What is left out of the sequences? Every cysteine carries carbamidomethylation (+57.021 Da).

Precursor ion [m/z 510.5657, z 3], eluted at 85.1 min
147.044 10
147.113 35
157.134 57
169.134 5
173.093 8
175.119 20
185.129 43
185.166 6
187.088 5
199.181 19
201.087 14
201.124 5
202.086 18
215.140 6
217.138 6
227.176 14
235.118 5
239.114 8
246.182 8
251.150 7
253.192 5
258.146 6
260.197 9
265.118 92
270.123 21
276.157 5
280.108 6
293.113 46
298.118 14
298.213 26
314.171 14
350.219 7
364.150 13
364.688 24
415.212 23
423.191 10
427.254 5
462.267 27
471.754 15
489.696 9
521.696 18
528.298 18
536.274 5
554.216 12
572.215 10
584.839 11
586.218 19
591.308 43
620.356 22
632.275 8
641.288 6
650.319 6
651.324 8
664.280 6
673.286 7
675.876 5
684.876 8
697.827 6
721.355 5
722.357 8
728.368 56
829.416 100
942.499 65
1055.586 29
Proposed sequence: ALENNM(+15.99)SLDEIVK and a calcium ion in place of two protons (+37.947 Da), position not fixed by the fragments
Est. probability: 35%
Also possible: none
Neutral mass: 1528.675 Da
Peak identities: 147.113 y1, 157.134 a2, 185.129 b2, 246.182 y2, 314.171 b3, 641.288 y5, 664.280 y11-H2O++, 673.286 y11++

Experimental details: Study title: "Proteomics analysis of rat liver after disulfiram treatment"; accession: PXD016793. The specimen is from Rattus norvegicus. Digestion: trypsin. Spectra from Q Exactive, fragmentation method HCD.